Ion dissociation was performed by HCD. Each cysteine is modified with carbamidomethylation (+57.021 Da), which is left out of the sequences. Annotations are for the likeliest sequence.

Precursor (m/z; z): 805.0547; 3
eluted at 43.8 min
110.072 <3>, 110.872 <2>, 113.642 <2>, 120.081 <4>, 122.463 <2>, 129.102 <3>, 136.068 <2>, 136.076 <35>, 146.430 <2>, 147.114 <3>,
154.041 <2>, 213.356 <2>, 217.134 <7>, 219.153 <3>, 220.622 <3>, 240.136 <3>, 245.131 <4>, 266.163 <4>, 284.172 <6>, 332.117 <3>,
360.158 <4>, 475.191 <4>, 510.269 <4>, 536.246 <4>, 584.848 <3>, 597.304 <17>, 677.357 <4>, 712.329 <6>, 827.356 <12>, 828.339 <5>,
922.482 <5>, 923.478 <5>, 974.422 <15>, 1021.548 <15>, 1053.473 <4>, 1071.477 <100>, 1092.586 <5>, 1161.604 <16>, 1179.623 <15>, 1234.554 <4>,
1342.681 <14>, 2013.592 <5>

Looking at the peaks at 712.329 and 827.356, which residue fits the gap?
Here the gap is 115.027, a match for aspartate (D) with its residue mass of 115.027.

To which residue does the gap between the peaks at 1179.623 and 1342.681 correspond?
Spacing 163.058 -> tyrosine (Y), residue mass 163.063.

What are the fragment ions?
y(1) +K at 147.114 | y(2) +H at 284.172 | y(4) +PE at 510.269 | y(5) +S at 597.304 | y(6) +D at 712.329 | y(7) +D at 827.356 | y(8) +F at 974.422 | y(9) +P at 1071.477 | y(9)^2 at 536.246 | y(10) +Y at 1234.554 | b(10) at 922.482 | b(11) +V at 1021.548 | b(12) +A at 1092.586 | b(13) +S at 1179.623 | b(14) +Y at 1342.681 | y(1)-H2O at 129.102 | y(2)-H2O at 266.163 | y(9)-H2O at 1053.473 | b(3)-H2O at 240.136 | b(13)-H2O at 1161.604 | internal PF-CO at 217.134 | internal PF at 245.131 | internal PFD at 360.158 | immonium H at 110.072 | immonium F at 120.081 | immonium Y at 136.076 | b(10) 13C at 923.478

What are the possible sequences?
LSGNLHGGSVVASYPFDDSPEHK (almost certain)

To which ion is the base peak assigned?
Peak at m/z 1071.477, assigned y(9): the last 9 residues (PFDDSPEHK), charge 1+.